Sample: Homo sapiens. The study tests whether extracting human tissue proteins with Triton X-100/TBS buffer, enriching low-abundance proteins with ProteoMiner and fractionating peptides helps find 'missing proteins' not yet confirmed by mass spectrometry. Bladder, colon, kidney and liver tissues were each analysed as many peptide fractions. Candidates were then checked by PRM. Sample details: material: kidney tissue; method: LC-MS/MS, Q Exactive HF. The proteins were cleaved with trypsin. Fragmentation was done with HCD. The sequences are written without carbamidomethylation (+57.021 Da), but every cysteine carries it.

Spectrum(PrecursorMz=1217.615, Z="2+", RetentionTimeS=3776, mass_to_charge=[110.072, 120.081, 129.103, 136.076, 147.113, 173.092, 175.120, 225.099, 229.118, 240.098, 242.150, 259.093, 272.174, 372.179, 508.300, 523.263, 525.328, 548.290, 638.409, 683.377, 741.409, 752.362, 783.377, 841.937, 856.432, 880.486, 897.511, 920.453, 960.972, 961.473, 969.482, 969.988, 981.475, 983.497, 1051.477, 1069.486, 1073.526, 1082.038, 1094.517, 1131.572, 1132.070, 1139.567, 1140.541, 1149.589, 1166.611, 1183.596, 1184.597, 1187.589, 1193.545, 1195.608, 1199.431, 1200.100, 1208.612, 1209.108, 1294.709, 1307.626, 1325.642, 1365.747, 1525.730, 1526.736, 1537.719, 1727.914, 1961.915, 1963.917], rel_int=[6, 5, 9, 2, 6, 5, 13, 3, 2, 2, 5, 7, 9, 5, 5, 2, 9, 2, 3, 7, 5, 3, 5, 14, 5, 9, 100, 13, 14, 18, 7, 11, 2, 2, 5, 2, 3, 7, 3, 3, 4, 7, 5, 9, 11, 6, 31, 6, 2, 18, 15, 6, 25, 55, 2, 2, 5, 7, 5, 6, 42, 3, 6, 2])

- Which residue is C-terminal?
  Arginine (R).

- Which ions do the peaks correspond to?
  F immonium 120.081, b2 173.092, y1 175.120, y2 272.174, y4-NH3 508.300, y4 525.328, y5 638.409, y13^2 683.377, b7 752.362, y16^2 841.937, y8-NH3 880.486, y8 897.511, b10-H2O 1051.477, b10 1069.486, b21-NH3^2 1073.526, b21^2 1082.038, y21^2 1131.572, y21^2 isotope 1132.070, y11-NH3 1149.589, y11 1166.611, parent-H2O^2 1208.612, parent-NH3^2 1209.108, y12 1294.709, b13-H2O 1307.626, b13 1325.642, y13 1365.747, b15 1537.719

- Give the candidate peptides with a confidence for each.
  - TAVFGFETSEAKGPDGMALPRPR, probability 99%

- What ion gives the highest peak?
  m/z 897.511 = y8; the last 8 residues (GMALPRPR), charge 1+.

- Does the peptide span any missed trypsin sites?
  The enzyme failed to cut after K12, giving a count of 1.